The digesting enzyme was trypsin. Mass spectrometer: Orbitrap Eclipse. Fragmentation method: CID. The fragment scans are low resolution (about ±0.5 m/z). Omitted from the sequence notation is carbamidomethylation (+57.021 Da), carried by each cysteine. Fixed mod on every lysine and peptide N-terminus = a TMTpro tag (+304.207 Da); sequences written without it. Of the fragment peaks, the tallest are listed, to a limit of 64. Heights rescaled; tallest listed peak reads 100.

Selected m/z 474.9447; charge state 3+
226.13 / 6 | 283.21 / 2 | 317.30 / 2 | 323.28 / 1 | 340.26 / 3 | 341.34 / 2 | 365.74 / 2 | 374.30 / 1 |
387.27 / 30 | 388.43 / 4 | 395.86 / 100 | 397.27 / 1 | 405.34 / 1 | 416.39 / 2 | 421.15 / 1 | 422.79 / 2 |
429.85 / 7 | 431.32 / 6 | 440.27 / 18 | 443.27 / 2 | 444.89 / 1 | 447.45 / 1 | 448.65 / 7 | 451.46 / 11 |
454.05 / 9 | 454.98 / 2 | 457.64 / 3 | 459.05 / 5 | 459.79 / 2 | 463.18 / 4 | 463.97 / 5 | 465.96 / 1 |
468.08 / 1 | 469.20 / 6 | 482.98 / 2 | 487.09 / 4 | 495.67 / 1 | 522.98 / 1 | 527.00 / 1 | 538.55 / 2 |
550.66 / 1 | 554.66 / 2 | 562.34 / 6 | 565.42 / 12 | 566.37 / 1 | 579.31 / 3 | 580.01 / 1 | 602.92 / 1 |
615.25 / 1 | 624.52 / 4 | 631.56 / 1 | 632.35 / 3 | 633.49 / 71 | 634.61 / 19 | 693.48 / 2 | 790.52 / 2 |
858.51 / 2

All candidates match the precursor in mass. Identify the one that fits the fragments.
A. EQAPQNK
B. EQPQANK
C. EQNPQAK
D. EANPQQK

Choice A (EQAPQNK).

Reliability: 99%
Fragment matches: 395.86 y4(2+), 429.85 b5(2+), 431.32 y5(2+), 451.46 y1, 562.34 b2, 565.42 y2, 566.37 y2 M+1, 633.49 b3, 634.61 b3 M+1, 693.48 y3, 858.51 b5